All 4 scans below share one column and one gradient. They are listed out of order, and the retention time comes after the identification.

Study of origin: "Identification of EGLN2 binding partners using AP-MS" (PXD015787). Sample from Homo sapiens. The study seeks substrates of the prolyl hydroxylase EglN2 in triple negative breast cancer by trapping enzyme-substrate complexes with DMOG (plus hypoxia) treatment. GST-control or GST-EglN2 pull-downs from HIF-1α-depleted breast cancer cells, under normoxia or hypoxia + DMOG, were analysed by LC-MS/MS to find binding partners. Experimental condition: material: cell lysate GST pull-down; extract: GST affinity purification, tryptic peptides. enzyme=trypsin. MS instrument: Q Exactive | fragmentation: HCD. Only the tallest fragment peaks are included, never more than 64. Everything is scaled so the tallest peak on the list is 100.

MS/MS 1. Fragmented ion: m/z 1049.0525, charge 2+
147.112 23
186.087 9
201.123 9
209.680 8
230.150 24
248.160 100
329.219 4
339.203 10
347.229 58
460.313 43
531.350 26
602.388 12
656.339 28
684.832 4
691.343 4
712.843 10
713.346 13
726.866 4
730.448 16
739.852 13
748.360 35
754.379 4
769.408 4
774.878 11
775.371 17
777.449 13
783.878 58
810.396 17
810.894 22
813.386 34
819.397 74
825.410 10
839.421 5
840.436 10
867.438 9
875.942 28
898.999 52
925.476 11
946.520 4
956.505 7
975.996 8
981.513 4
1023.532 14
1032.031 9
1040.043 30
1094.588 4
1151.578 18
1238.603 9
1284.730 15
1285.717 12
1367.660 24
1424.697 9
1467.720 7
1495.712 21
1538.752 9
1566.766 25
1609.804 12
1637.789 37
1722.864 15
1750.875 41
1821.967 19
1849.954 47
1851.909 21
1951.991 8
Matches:
1. GQDGGELRPLQSEGAAALVTK (prob. 0.99)
Peak annotations: 147.112 (y1); 248.160 (y2); 347.229 (y3); 460.313 (y4); 531.350 (y5); 602.388 (y6); 730.448 (y8); 946.520 (y10); 1284.730 (y13); 777.449 (y15^2+); 898.999 (y18^2+); 956.505 (y19^2+); 186.087 (b2); 813.386 (b8); 1023.532 (b10); 1151.578 (b11); 1238.603 (b12); 1367.660 (b13); 712.843 (b14^2+); 1495.712 (b15); 748.360 (b15^2+); 1566.766 (b16); 783.878 (b16^2+); 1637.789 (b17); 819.397 (b17^2+); 1750.875 (b18); 875.942 (b18^2+); 1849.954 (b19); 925.476 (b19^2+); 975.996 (b20^2+); 230.150 (y2-18); 329.219 (y3-18); 739.852 (b15-17^2+); 774.878 (b16-18^2+); 775.371 (b16-17^2+); 810.396 (b17-18^2+); 810.894 (b17-17^2+); 867.438 (b18-17^2+); 1467.720 (a15); 1538.752 (a16); 1609.804 (a17); 1040.043 (prec-18^2+); 201.123 (int VT); 339.203 (int PLQ); 713.346 (b14^2+ isotope)
Elution time: 24.1 minutes

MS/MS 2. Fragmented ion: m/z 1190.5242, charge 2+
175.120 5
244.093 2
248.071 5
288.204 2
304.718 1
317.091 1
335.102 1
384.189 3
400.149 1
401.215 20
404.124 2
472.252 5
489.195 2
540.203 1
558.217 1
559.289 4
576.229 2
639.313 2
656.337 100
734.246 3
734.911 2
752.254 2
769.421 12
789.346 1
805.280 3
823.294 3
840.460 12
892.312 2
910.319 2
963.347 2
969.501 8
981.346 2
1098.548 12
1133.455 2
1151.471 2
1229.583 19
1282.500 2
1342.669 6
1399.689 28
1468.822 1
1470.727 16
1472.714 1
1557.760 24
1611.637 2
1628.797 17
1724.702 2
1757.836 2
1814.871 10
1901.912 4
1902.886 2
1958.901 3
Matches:
1. SC(cam)SSGSGEASAGLMEEALPSAPER (prob. 0.99)
Peak annotations: 175.120 (y1); 401.215 (y3); 472.252 (y4); 559.289 (y5); 656.337 (y6); 769.421 (y7); 840.460 (y8); 969.501 (y9); 1098.548 (y10); 1229.583 (y11); 1342.669 (y12); 1399.689 (y13); 1470.727 (y14); 1557.760 (y15); 1628.797 (y16); 1757.836 (y17); 1814.871 (y18); 1901.912 (y19); 1958.901 (y20); 248.071 (b2); 335.102 (b3); 752.254 (b8); 823.294 (b9); 910.319 (b10); 981.346 (b11); 1151.471 (b13); 1282.500 (b14); 1611.637 (b17); 1724.702 (b18); 384.189 (y3-17); 639.313 (y6-17); 317.091 (b3-18); 404.124 (b4-18); 734.246 (b8-18); 805.280 (b9-18); 892.312 (b10-18); 963.347 (b11-18); 1133.455 (b13-18)
Elution time: 28.1 minutes

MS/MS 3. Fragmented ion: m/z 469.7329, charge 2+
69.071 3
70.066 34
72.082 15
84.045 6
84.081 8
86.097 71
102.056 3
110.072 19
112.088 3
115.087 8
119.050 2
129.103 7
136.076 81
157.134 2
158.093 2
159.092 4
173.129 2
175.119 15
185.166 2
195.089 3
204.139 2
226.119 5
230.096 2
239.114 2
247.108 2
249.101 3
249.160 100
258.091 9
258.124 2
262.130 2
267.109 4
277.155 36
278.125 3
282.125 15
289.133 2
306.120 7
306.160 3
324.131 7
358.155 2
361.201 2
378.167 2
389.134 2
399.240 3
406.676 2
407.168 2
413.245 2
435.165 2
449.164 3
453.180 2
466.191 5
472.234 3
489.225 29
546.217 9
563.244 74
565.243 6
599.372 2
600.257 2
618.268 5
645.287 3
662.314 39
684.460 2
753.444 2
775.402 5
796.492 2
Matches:
1. YIVPC(cam)MR (prob. 0.99)
Peak annotations: 175.119 (y1); 306.160 (y2); 466.191 (y3); 563.244 (y4); 282.125 (y4^2+); 662.314 (y5); 775.402 (y6); 277.155 (b2); 158.093 (y1-17); 289.133 (y2-17); 449.164 (y3-17); 546.217 (y4-17); 645.287 (y5-17); 249.160 (a2); 230.096 (int PC(cam)-28); 258.091 (int PC(cam)); 389.134 (int PC(cam)M); 70.066 (immonium P); 72.082 (immonium V); 86.097 (immonium L/I); 112.088 (immonium R-17); 136.076 (immonium Y)
Elution time: 19.9 minutes

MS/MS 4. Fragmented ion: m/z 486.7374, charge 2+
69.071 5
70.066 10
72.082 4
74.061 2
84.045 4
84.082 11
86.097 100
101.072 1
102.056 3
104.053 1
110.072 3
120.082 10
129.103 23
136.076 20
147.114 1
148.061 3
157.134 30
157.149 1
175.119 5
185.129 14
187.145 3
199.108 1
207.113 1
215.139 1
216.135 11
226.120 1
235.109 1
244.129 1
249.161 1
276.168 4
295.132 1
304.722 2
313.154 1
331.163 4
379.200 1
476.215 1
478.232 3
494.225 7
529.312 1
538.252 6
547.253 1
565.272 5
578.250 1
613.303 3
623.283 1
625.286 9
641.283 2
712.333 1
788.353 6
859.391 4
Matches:
1. IAYSKDFE (prob. 0.99)
Peak annotations: 148.061 (y1); 295.132 (y2); 538.252 (y4); 625.286 (y5); 788.353 (y6); 859.391 (y7); 185.129 (b2); 331.163 (b6-17^2+); 157.134 (a2); 478.232 (prec-17^2+); 207.113 (int AY-28); 216.135 (int SK); 235.109 (int AY); 244.129 (int KD); 379.200 (int YSK); 494.225 (int YSKD); 84.045 (immonium E-18); 84.082 (immonium K-17); 86.097 (immonium L/I); 102.056 (immonium E); 120.082 (immonium F); 136.076 (immonium Y)
Elution time: 15.9 minutes